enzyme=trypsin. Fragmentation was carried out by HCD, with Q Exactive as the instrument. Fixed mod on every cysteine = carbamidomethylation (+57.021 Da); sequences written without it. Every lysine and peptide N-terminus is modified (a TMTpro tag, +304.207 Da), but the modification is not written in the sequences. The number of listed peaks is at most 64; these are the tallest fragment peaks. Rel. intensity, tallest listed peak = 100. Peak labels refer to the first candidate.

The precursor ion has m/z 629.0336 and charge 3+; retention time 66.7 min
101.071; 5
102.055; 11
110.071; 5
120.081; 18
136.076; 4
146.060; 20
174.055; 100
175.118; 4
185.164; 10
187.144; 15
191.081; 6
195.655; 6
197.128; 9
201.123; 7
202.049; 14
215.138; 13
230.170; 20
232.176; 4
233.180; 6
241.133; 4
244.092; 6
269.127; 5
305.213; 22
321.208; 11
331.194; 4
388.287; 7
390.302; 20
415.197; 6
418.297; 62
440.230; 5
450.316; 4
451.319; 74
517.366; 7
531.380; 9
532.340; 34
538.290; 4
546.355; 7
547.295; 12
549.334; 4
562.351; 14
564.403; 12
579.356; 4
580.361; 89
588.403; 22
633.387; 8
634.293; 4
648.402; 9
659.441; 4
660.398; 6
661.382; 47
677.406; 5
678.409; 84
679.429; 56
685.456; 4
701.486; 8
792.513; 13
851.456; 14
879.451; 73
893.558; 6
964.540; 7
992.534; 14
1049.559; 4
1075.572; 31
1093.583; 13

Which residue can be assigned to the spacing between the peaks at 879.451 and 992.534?
The gap amounts to 113.083; the matching residue is leucine or isoleucine (L/I) at residue mass 113.084.

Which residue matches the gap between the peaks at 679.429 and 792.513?
Peak-to-peak difference 113.084; matches leucine or isoleucine (L/I), residue mass 113.084.

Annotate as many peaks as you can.
102.055: Imm-E, 187.144: int(LT-CO), 197.128: int(LT-H2O), 215.138: int(LT), 244.092: int(NE), 305.213: cleaved tag, 390.302: a1, 418.297: b1, 451.319: y1, 532.340: b2, 562.351: y2-H2O, 580.361: y2, 633.387: a3, 661.382: b3, 679.429: y3, 792.513: y4, 851.456: a4, 879.451: b4, 893.558: y5, 964.540: a5, 992.534: b5, 1075.572: b6-H2O, 1093.583: b6

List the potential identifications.
INEW[Dioxidation]LTLVEK - fairly confident

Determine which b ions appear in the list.
b1, b2, b3, b4, b5 and b6.

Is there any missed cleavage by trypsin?
Zero missed sites.